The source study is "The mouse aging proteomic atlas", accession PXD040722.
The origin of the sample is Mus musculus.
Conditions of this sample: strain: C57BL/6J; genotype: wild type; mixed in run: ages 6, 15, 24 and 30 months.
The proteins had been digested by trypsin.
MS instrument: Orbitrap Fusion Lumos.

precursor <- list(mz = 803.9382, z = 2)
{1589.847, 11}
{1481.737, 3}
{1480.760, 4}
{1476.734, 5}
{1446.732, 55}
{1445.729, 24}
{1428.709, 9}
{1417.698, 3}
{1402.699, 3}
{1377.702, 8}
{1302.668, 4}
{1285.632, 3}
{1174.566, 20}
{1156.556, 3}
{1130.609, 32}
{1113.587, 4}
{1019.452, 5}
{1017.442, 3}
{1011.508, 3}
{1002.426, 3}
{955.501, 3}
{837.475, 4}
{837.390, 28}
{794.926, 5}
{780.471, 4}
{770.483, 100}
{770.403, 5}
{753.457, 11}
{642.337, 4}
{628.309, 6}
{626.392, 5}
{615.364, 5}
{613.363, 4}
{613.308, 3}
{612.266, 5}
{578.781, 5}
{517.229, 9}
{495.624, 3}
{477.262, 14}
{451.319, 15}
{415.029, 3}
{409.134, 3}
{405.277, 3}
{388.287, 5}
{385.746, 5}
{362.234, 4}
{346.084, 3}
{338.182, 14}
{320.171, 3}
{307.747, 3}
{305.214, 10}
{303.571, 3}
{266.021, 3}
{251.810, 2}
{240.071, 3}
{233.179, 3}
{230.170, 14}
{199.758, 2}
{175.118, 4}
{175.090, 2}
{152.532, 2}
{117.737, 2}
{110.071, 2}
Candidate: [TMTpro]-GDTSGDYRK[TMTpro]
Confidence: 80%
Observed mass: 1605.862 Da
Fragment assignments:
y1 451.319
y3 770.483
y7 1130.609
b1 362.234
b2 477.262
b6 837.390
b8 1156.556
b8^2 578.781
y3-NH3 753.457
y7-NH3 1113.587
precursor-H2O^2 794.926
int. YR 320.171
whole tag 305.214